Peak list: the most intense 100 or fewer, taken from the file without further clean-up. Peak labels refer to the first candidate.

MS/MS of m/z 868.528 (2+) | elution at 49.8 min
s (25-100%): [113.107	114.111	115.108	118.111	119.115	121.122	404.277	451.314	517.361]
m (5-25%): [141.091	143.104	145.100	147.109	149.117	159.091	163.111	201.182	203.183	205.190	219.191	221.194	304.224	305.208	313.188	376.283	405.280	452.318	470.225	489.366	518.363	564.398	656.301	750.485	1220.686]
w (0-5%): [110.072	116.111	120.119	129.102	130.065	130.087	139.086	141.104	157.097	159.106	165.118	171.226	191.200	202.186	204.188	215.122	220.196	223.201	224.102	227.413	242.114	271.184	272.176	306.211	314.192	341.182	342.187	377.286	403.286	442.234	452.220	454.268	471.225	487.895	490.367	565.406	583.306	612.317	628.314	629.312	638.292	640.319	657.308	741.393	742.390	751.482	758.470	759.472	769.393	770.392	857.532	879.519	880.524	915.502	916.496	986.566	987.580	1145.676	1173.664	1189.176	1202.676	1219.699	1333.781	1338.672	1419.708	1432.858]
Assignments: 451.314 = y1, 564.398 = y2, 750.485 = y3, 879.519 = y4, 1219.699 = y8, 404.277 = b1, 517.361 = b2, 758.470 = b5, 857.532 = b6, 986.566 = b7, 1202.676 = y8-NH3, 376.283 = a1, 489.366 = a2, 129.102 = internal-GV-CO, 157.097 = internal-GV, 341.182 = internal-PSGV, 656.301 = internal-PSGVEW, 159.091 = W immonium, 305.208 = tag ion, 113.107 = tag reporter, 114.111 = tag reporter, 115.108 = tag reporter, 116.111 = tag reporter, 118.111 = tag reporter, 119.115 = tag reporter, 120.119 = tag reporter, 121.122 = tag reporter, 306.211 = tag ion isotope, 342.187 = internal-PSGV isotope, 377.286 = a1 isotope, 405.280 = b1 isotope, 452.318 = y1 isotope, 490.367 = a2 isotope, 518.363 = b2 isotope, 565.406 = y2 isotope, 657.308 = internal-PSGVEW isotope, 751.482 = y3 isotope, 880.524 = y4 isotope
Ranked matches:
1. (+304.21)-VIPSGVEWIK(+304.21) | 0.99
Modifications: an iTRAQ 8-plex tag on the N-terminus and an iTRAQ 8-plex tag on K10; Elemental formula: C68[13C]14H134N18[15N]2O20; Theoretical neutral mass: 1735.0494 Da; Matched intensity: 71%; Cleavages seen: 7 of 9; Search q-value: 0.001; Precursor neutral mass: 1735.041 Da; Order taken from the database: P3-G5

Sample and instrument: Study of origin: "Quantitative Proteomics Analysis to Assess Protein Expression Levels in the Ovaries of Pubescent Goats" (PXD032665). The biological source of the sample is Capra hircus. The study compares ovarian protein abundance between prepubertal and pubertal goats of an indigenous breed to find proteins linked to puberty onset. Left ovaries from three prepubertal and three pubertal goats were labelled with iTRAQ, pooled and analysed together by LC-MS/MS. Experimental condition: strain: Anhui white goat; material: ovary; itraq mix: prepubertal and pubertal ovaries. Cleavage enzyme: trypsin. The peptides were measured on Q Exactive HF.